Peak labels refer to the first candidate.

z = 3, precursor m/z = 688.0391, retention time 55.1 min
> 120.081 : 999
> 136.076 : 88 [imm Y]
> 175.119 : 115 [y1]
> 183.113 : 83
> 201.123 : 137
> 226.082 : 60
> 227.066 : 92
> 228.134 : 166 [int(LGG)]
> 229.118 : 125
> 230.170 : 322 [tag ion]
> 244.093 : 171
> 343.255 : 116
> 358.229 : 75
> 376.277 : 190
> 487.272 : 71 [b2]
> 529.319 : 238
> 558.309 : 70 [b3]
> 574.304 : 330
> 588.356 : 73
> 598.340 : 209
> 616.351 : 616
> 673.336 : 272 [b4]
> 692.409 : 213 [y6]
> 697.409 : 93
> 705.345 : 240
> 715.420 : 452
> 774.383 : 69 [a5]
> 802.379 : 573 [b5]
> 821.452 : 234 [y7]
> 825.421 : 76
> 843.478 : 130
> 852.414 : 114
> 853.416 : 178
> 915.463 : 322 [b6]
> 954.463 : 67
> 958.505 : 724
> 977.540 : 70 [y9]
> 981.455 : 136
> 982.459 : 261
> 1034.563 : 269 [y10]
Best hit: (tmt)-EQADELLGGVEGAYILR [confident, 99%]
Modified residues: a TMT 6/10/11-plex tag on the N-terminus | Calculated monoisotopic mass: 2061.0945 Da | Error: +0.5 ppm | Neutral mass: 2061.095 Da | Order taken from the database: E1-Q2, G9-V10, G12-L16

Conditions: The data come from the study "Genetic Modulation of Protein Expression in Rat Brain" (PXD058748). Biological source: Rattus norvegicus. Sample details: material: whole brain. Digestion: trypsin. The spectra come from Orbitrap Fusion, and fragmentation was by HCD.